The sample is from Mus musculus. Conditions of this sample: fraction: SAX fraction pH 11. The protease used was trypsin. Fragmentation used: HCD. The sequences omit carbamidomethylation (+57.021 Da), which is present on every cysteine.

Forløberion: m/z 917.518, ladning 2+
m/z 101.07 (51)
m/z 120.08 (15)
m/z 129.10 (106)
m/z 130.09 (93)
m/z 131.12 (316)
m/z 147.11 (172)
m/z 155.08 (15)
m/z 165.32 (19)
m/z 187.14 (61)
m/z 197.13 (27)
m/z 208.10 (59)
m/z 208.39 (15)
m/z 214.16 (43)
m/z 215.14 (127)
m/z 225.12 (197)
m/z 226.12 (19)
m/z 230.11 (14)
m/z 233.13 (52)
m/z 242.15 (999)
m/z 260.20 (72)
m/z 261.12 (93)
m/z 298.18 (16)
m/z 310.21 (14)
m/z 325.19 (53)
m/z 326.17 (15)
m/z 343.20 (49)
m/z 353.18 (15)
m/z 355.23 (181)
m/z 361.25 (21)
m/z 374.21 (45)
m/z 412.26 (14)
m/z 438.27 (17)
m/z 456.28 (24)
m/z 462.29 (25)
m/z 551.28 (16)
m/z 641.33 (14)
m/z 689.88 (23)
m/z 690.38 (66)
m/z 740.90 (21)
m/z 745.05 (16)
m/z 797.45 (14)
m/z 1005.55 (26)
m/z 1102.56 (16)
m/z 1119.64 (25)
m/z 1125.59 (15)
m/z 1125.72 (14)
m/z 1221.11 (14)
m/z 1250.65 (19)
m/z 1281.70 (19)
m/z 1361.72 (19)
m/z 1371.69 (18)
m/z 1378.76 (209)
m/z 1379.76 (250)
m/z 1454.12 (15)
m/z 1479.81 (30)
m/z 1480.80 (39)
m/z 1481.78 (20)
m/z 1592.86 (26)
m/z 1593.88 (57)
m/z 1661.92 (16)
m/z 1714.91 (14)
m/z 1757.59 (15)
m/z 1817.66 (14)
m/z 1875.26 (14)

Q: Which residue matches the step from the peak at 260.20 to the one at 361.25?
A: The gap comes to 101.05. The residue that fits is threonine (T), residue mass 101.05.

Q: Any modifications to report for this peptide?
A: Modifications to report: none.

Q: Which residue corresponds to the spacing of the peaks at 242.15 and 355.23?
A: Gap: 113.08 | Match: leucine or isoleucine (L/I) | Residue mass: 113.08

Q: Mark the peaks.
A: 101.07 Imm-Q; 129.10 y(1)-H2O; 130.09 y(1)-NH3; 147.11 y(1); 187.14 LT-CO internal; 197.13 LT-H2O internal; 214.16 a(2); 215.14 LT internal; 225.12 b(2)-NH3; 230.11 QT internal; 233.13 PY-CO internal; 242.15 b(2); 260.20 y(2); 261.12 PY internal; 325.19 QLT-H2O internal; 343.20 QLT internal; 355.23 b(3); 361.25 y(3); 374.21 PYI internal; 438.27 b(4)-H2O; 456.28 b(4); 462.29 y(4); 689.88 y(11)²⁺; 1005.55 y(8); 1281.70 y(10); 1361.72 y(11)-NH3; 1378.76 y(11); 1379.76 y(11) 13C; 1479.81 y(12)

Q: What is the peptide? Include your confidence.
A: LQLTPYIQRMQTTIK [99%]

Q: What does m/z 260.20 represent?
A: The ion y(2) accounts for m/z 260.20: the last 2 residues (IK), charge 1+.

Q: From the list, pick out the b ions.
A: b2, b3 and b4.

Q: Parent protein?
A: Apolipoprotein A-IV (Apoa4, P06728), residues 155 to 169.

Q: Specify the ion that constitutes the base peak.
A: The peak at m/z 242.15 is b(2): the first 2 residues (LQ), charge 1+.